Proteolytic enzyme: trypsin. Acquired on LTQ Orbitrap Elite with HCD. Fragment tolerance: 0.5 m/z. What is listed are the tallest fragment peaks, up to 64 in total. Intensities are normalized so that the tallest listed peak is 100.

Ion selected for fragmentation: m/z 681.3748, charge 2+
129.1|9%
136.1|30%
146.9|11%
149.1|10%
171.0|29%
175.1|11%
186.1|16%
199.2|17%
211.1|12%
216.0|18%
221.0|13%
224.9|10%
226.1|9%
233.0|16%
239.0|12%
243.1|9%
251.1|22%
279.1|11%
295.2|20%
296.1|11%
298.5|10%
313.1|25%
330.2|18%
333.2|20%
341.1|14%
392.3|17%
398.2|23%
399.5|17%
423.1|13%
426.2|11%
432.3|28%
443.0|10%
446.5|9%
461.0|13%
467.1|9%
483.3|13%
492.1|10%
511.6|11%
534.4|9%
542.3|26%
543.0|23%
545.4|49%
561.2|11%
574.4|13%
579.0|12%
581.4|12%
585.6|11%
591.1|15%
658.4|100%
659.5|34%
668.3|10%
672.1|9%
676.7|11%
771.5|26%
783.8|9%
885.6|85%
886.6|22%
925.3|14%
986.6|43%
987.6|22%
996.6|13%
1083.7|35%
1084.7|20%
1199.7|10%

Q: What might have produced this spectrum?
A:
1) YDPTNILIVSAR - firm

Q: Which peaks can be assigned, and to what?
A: 175.1 (y1), 251.1 (a2), 279.1 (b2), 333.2 (y3), 432.3 (y4), 545.4 (y5), 591.1 (b5 or y11-H2O++), 658.4 (y6), 659.5 (y6 isotope), 771.5 (y7), 885.6 (y8), 886.6 (y8 isotope), 986.6 (y9), 987.6 (y9 isotope), 1083.7 (y10), 1084.7 (y10 isotope)

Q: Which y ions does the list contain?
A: y1, y3, y4, y5, y6, y7, y8, y9 and y10.

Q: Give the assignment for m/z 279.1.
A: The peak at m/z 279.1 is assigned to b2, which represents the first 2 residues (YD), charge 1+.

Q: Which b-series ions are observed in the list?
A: b2.

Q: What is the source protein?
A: Small ribosomal subunit protein uS2 (rpsB, F4BZB5, Methanothrix soehngenii), residues 72 to 83.